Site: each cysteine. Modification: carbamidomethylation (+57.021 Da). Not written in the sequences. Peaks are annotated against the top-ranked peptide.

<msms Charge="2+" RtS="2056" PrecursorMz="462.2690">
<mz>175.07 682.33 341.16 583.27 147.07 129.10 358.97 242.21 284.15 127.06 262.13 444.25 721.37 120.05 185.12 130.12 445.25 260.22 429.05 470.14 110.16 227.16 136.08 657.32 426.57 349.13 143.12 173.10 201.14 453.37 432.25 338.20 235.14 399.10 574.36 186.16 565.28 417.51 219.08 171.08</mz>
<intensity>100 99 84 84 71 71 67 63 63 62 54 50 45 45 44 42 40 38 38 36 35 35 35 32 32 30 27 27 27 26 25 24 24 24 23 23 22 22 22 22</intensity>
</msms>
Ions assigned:
- y1, 147.07
- y2, 284.15
- y3, 399.10
- y4, 470.14
- y5, 583.27
- y6, 682.33
- b3, 242.21
- b4, 341.16
- y5-H2O, 565.28
- b2 or y1-H2O, 129.10
- p-H2O(2+), 453.37
- H immonium, 110.16
Top hit: AGIVLADHK
How sure: 0.99
Modified residues: none
Formula: C41H70N12O12
Calculated mass: 922.5236 Da
Share of listed intensity explained: 39%
Backbone bonds with an ion: 6 of 8
Measured neutral mass: 922.523 Da
Order not shown by the fragments: A1-I3

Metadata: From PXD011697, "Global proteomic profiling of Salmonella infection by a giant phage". Source species: Salmonella phage SPN3US. Sample details: material: cells; medium: M9CA medium with glucose. Enzymatic digestion was performed using trypsin. Instrument = Orbitrap Fusion Lumos. Low-resolution MS/MS; allow 0.5 m/z on fragment masses.